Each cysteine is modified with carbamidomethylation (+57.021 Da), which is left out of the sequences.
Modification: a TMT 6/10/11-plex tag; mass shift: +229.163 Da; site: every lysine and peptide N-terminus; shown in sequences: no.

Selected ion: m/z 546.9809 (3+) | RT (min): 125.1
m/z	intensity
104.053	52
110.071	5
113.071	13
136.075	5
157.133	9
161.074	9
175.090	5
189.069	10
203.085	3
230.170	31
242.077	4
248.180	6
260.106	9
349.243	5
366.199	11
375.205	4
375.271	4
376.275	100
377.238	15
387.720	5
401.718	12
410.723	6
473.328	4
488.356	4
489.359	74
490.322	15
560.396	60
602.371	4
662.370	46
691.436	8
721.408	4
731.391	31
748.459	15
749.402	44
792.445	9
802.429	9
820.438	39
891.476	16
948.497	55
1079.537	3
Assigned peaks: 104.053 [immonium M] | 161.074 [internal GM-CO] | 175.090 [internal MA-CO] | 189.069 [internal GM] | 203.085 [internal MA] | 230.170 [intact tag] | 260.106 [internal AGM] | 349.243 [a1] | 376.275 [y1] | 377.238 [b1] | 489.359 [y2] | 490.322 [b2] | 560.396 [y3] | 662.370 [b4] | 691.436 [y4] | 721.408 [a5] | 731.391 [b5-H2O] | 748.459 [y5] | 749.402 [b5] | 792.445 [a6] | 802.429 [b6-H2O] | 820.438 [b6] | 891.476 [b7] | 948.497 [b8] | 1079.537 [b9]
Hits:
1. FLGDSAAGMAIK	0.99
Calculated mass: 1637.9217 Da
Cleavages seen: 10 of 11
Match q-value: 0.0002
Order not shown by the fragments: G3-D4

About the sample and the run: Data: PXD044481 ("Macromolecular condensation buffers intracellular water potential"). The material is from Mus musculus. Conditions of this sample: material: primary lung fibroblasts; tmt channels: control, hypoosmotic, hyperosmotic, low temperature, high temperature (duplicates) mixed in one run. The proteins were cleaved with trypsin. The instrument was Q Exactive, and the fragmentation method was HCD.